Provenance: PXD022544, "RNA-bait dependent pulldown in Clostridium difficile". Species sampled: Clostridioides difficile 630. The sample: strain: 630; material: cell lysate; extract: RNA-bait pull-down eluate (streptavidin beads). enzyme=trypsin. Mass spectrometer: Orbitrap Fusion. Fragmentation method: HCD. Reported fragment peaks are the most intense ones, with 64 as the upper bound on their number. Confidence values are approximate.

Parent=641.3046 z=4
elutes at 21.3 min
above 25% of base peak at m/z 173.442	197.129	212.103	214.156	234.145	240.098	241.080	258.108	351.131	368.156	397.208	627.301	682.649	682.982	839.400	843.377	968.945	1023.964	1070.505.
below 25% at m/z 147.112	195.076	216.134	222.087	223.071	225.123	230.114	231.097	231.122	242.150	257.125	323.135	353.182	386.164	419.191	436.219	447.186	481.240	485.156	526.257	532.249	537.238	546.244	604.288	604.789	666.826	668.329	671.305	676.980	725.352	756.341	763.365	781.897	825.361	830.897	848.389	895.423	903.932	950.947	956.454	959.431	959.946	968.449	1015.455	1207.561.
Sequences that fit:
1) EQQIQEEDLNKHNISETEYSK (0.99)
Mods: none | Molecular formula: C107H168N30O43 | Calculated mass: 2561.1882 Da | Precursor mass error: +0.4 ppm | Explained intensity: 65% | Protein: GTP diphosphokinase (relA, Q183H8) | Location: 560-580 | Measured neutral mass: 2561.189 Da
Fragment annotation: y1 = 147.112 | int QI-CO = 214.156 | y2-H2O = 216.134 | a2 = 230.114 | int ET = 231.097 | y2 = 234.145 | b2-H2O = 240.098 | b2-NH3 = 241.080 | int QI = 242.150 | int QQ = 257.125 | b2 = 258.108 | b3-H2O = 368.156 | b3 = 386.164 | y3 = 397.208 | b4-H2O = 481.240 | y4 = 526.257 | y10++ = 604.288 | y10++ M+1 = 604.789 | b5 = 627.301 | y11++ = 668.329 | y12++ = 725.352 | b6 = 756.341 | y13++ = 781.897 | y7-H2O = 825.361 | y14-NH3++ = 830.897 | y14++ = 839.400 | y7 = 843.377 | b15-NH3++ = 895.423 | b15++ = 903.932 | y8 = 956.454 | y16-H2O++ = 959.431 | b16-NH3++ = 959.946 | b16++ = 968.449 | b16++ M+1 = 968.945 | y17-NH3++ = 1023.964 | y9 = 1070.505 | y10 = 1207.561